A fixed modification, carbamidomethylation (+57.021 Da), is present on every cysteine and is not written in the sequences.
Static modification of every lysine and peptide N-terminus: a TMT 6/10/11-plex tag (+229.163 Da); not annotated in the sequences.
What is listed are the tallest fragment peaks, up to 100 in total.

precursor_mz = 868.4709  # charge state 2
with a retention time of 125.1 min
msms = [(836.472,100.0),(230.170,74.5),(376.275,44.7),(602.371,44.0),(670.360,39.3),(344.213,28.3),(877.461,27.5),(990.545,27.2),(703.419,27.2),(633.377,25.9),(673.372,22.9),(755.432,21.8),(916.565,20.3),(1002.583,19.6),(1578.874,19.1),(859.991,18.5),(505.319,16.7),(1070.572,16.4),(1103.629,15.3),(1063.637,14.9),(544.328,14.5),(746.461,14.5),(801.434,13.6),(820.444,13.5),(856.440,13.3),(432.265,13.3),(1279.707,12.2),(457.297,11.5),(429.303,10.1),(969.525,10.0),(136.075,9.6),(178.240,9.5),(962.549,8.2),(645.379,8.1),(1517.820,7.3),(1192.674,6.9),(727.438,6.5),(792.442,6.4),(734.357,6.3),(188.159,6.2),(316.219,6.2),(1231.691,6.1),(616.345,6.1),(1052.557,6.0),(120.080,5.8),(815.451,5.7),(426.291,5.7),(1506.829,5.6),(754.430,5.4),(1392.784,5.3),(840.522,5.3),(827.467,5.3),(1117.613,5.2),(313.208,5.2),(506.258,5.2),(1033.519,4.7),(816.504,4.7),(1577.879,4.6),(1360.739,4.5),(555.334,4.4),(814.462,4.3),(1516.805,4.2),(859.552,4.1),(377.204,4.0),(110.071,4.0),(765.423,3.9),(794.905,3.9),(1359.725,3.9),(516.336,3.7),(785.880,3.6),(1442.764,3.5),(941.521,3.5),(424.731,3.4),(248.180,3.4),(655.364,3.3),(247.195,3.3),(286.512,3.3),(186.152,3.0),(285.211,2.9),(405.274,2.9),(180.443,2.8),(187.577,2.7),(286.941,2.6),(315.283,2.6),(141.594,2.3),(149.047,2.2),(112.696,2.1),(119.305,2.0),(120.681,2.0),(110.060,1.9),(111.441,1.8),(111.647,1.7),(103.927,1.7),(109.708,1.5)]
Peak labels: 230.170 whole tag, 376.275 y1, 377.204 b1, 426.291 b2-CH4SO, 505.319 y2, 555.334 b3-CH4SO, 602.371 y3, 670.360 b4-CH4SO, 703.419 y4, 734.357 b4, 816.504 y5, 836.472 precursor-CH4SO²⁺, 856.440 b5-CH4SO, 969.525 b6-CH4SO, 1002.583 y6, 1033.519 b6, 1070.572 b7-CH4SO, 1117.613 y7, 1359.725 y9, 1360.739 y9 isotope
Sequence: M(ox)LEDWITPEK (prob. 99%)
Mods: oxidation on M1
Calculated monoisotopic mass: 1734.9268 Da
Precursor mass error: +0.3 ppm
Backbone bonds with an ion: 8 of 9
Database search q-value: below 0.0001
Protein: Aminopeptidase (ENPEP, A0ABI7YXB6)
Measured neutral mass: 1734.927 Da
Order not shown by the fragments: L2-E3

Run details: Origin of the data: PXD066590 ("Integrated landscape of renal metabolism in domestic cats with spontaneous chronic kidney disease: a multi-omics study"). Biological source: Felis catus. The sample: material: kidney cortex. The sample was digested using trypsin. Spectra were acquired on Orbitrap Fusion Lumos.